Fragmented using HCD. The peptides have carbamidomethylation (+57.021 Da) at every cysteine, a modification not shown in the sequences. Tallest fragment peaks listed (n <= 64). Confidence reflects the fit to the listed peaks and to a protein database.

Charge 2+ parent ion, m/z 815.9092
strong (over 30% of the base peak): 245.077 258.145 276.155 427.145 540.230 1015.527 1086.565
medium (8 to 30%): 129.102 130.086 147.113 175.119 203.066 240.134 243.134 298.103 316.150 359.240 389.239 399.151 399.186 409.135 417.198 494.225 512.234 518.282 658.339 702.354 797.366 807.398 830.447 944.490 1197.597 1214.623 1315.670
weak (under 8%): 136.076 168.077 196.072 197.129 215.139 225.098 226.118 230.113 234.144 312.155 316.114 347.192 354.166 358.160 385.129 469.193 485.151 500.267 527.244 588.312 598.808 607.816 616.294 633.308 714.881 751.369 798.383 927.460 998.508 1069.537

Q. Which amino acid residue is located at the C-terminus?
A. That is arginine (R).

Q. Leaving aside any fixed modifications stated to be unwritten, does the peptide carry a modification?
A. The answer is no.

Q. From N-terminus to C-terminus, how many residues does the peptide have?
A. Peptide length = 15 residues.

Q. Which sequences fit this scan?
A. SDLTQAANKNNDALR
ID confidence: near certain

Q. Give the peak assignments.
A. y1 = 175.119; b2 = 203.066; b3 = 316.150; y3 = 359.240; b4-H2O = 399.186; b4 = 417.198; b5-H2O = 527.244; y5 = 588.312; y11-H2O^2 = 598.808; y11^2 = 607.816; b6 = 616.294; y12^2 = 658.339; y6 = 702.354; y13^2 = 714.881; precursor-NH3^2 = 807.398; y7 = 830.447; y8-NH3 = 927.460; y8 = 944.490; y9-NH3 = 998.508; y9 = 1015.527; y10-NH3 = 1069.537; y10 = 1086.565; y11-NH3 = 1197.597; y11 = 1214.623; y12 = 1315.670

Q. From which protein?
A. Desmin (DES, P17661), residues 301 to 315.

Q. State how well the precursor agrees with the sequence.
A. Error in ppm: -2.0 (calculated m/z 815.9108).

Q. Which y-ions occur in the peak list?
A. y1, y3, y5, y6, y7, y8, y9, y10, y11, y12 and y13.